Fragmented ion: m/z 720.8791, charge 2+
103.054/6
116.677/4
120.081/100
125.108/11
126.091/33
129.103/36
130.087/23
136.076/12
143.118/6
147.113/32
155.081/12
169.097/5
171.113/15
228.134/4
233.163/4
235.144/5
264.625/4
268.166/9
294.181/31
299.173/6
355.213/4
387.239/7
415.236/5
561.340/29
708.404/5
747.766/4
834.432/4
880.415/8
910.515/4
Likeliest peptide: [+42.0106]-KGAGEFTFPGLFK - leaning
Labelled peaks: immonium F = 120.081; y1-H2O = 129.103; y1-NH3 = 130.087; a1 = 143.118; y1 = 147.113; internal-PG = 155.081; b1 = 171.113; b2 = 228.134; internal-PGL = 268.166; y2 = 294.181; b3 = 299.173; internal-FPGL = 415.236; y5 = 561.340; y6 = 708.404; b8 = 880.415

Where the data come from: The material is from Cupriavidus necator H16. Conditions of this sample: strain: Re2058/pCB113 (derived from H16); material: promoter pull-down eluate from crude protein extract; medium: mineral salts medium with canola oil and urea; treatment: promoter DNA pull-down. The peptides come from proteins digested with trypsin. Acquisition instrument: Q Exactive HF. Fragment peaks have been charge-reduced to 1+ wherever their charge could be determined.